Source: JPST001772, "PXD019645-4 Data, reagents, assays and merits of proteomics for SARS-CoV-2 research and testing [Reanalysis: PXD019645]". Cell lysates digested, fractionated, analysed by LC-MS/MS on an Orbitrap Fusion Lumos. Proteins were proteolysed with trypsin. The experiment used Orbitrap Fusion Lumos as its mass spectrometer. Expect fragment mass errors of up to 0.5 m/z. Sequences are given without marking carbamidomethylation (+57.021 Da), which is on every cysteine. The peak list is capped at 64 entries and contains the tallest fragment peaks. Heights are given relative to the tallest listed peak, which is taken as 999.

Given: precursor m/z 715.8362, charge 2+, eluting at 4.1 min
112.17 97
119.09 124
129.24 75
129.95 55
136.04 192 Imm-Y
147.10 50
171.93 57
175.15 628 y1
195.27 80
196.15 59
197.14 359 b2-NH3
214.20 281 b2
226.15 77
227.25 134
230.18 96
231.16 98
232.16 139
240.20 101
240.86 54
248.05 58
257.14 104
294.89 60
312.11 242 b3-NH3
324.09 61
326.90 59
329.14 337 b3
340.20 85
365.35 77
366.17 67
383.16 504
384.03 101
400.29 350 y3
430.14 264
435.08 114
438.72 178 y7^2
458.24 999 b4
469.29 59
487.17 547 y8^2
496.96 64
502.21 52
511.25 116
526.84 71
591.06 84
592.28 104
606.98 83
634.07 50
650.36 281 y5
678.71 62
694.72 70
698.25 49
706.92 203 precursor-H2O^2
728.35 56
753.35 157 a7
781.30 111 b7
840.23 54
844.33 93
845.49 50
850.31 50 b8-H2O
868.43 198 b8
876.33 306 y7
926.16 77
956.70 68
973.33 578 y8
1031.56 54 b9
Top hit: GRDEPPESYPQR [0.99]
PTMs: none; Precursor error: -0.5 ppm; Bonds covered: 8 of 11; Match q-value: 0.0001; Observed mass: 1429.658 Da; Order taken from the database: G1-R2, P6-E7, P10-Q11